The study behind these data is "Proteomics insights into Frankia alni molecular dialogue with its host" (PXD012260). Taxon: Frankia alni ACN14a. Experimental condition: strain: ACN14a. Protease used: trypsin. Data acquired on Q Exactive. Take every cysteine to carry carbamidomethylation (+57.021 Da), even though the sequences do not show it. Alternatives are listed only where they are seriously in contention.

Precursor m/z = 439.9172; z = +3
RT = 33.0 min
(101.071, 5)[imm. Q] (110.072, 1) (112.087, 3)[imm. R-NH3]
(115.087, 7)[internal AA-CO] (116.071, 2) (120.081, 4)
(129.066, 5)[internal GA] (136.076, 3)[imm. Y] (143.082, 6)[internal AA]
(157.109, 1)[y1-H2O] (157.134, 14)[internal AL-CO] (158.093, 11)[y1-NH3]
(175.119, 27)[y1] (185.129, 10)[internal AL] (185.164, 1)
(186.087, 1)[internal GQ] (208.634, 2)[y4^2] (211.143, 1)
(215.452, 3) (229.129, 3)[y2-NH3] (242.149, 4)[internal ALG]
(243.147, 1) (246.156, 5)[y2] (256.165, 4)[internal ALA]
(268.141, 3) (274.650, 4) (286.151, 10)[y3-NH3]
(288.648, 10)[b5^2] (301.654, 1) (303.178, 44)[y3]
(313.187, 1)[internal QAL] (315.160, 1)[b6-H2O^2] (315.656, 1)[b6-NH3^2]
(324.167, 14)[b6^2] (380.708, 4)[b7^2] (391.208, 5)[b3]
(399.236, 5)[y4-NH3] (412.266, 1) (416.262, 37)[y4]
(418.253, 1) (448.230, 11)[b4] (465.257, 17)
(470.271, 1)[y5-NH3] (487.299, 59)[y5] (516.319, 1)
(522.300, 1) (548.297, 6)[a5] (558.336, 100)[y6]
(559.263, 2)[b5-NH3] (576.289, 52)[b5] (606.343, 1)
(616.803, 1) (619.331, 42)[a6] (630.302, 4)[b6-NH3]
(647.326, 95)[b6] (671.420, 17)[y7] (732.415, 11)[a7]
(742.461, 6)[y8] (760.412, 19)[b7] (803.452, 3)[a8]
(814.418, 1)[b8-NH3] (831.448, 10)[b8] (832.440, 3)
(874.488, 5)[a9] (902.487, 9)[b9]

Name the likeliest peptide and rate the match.
- RAYGQALAALGAR | 99%

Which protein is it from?
Transketolase (TK) (tktB, Q0RP63), residues 279 to 291.

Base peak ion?
The ion observed at m/z 558.336 is y6. It represents the last 6 residues (AALGAR), charge 1+.

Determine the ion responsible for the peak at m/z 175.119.
The peak at m/z 175.119 belongs to y1, i.e. the last residue (R), charge 1+.